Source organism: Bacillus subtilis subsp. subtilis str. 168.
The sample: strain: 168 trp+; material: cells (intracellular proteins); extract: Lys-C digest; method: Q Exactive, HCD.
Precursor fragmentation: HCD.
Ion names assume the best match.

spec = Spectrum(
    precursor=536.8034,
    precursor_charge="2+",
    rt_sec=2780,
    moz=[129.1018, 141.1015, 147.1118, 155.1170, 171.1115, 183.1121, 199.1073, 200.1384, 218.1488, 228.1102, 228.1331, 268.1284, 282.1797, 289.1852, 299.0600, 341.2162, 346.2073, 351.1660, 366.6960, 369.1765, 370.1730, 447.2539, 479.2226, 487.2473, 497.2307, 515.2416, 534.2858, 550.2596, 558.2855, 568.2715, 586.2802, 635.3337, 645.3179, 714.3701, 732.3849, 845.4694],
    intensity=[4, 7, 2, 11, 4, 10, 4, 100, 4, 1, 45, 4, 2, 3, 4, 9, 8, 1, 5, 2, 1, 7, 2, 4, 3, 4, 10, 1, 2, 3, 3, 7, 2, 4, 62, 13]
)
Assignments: 147.1118 [y1 +K], 218.1488 [y2 +A], 289.1852 [y3 +A], 346.2073 [y4 +G], 447.2539 [y5 +T], 534.2858 [y6 +S], 635.3337 [y7 +T], 732.3849 [y8 +P], 366.6960 [y8^2+], 845.4694 [y9 +I], 228.1331 [b2 +NI], 341.2162 [b3 +I], 129.1018 [y1-H2O], 714.3701 [y8-H2O], 200.1384 [a2], 171.1115 [int(PT-CO)], 199.1073 [int(PT)], 515.2416 [int(PTSTGA)]
Peptide call: NIIPTSTGAAK (firm)
Chemical formula: C46H81N13O16
Calculated monoisotopic mass: 1071.5924 Da
Precursor mass error: -0.2 ppm
Bonds covered: 9 of 10
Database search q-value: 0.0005
Cleavage: one end was not made by the enzyme